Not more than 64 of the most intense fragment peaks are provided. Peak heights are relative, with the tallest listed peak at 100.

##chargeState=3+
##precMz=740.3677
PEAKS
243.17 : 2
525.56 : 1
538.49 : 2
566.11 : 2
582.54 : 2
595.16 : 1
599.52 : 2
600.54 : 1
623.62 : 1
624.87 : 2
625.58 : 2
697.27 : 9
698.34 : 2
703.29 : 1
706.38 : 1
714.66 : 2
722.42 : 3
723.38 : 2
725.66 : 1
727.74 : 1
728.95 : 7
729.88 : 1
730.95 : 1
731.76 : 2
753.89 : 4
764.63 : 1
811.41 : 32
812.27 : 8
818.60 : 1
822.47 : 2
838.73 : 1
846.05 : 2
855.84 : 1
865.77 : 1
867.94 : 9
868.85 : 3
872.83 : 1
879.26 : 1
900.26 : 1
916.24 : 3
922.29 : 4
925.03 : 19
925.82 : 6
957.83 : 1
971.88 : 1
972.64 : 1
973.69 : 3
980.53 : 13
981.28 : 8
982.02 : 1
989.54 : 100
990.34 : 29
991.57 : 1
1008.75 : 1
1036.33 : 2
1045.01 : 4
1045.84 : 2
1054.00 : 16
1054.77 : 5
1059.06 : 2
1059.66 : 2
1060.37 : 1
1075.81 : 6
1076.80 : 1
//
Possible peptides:
1) LEENIDIFDFQLSHEEIK | 90%
Molecular formula: C100H151N23O34; Calculated mass: 2218.0794 Da; Explained intensity: 12%; Protein match: NADP-dependent oxidoreductase domain-containing protein (SELMODRAFT_271869, D8STW9); Location: 266-283; Residues whose order the peaks leave open: E2-I5, D6-E16, I17-K18
Explained peaks: y17 2+ = 1054.00, b5 = 599.52, b16 2+ = 980.53, b6-NH3 or y11 2+ = 697.27, b5 iso1 = 600.54

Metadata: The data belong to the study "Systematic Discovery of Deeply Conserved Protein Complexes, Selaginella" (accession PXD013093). Material from Selaginella moellendorffii was analysed. Recorded for this sample: run type: fraction series; material: green tissue; extract: native protein extract, size exclusion chromatography; fraction: SEC fraction 26. Digestion of the proteins employed trypsin. The instrument was Orbitrap Fusion Lumos. Fragment m/z values are accurate only to about 0.5.